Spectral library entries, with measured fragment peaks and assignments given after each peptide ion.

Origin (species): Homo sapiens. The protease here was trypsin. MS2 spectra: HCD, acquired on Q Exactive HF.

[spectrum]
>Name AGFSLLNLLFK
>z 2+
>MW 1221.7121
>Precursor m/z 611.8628
m/z | RelativeIntensity | ion
86.0968 | 0.750 | immonium L/I
101.0713 | 0.053 | a2
110.0713 | 0.042 | 
120.0807 | 1.000 | immonium F
123.1167 | 0.045 | 
129.0659 | 0.063 | b2
129.1020 | 0.195 | y1-H2O
130.0861 | 0.066 | y1-NH3
131.0809 | 0.087 | 
136.0756 | 0.044 | 
143.1174 | 0.038 | 
147.1125 | 0.194 | y1
159.0760 | 0.066 | 
173.1281 | 0.072 | internal SL-CO
177.1015 | 0.039 | 
201.1227 | 0.043 | internal SL
204.1334 | 0.099 | 
207.1122 | 0.058 | internal FS-CO
228.1339 | 0.054 | internal LN
235.1070 | 0.063 | internal FS
254.1238 | 0.065 | 
258.1441 | 0.040 | 
271.1508 | 0.083 | 
274.1166 | 0.037 | 
276.1341 | 0.065 | b3
291.1654 | 0.183 | 
294.1812 | 0.157 | y2
306.1484 | 0.039 | 
341.2191 | 0.127 | internal LLN
355.0670 | 0.040 | 
356.0699 | 0.045 | 
361.2264 | 0.136 | 
363.1662 | 0.041 | b4
378.7038 | 0.035 | 
387.1917 | 0.061 | 
406.1935 | 0.077 | 
407.2639 | 0.063 | y3
430.2398 | 0.050 | 
432.2645 | 0.039 | 
454.3021 | 0.049 | internal LLNL
504.2447 | 0.105 | 
512.2551 | 0.053 | 
520.3514 | 0.043 | y4
528.2880 | 0.045 | 
538.2708 | 0.112 | 
540.2726 | 0.294 | 
556.2825 | 0.341 | 
561.2695 | 0.037 | 
576.2968 | 0.274 | 
592.3550 | 0.071 | 
634.3938 | 0.135 | y5
641.3712 | 0.157 | 
669.3663 | 0.227 | 
689.3560 | 0.069 | 
691.3210 | 0.152 | 
728.4030 | 0.119 | 
738.3881 | 0.070 | 
747.4733 | 0.261 | y6
756.3970 | 0.221 | 
789.3878 | 0.066 | 
860.5632 | 0.119 | y7
947.5913 | 0.309 | y8
1079.5343 | 0.153 | 
1166.5706 | 0.039 | 
Probability: 99%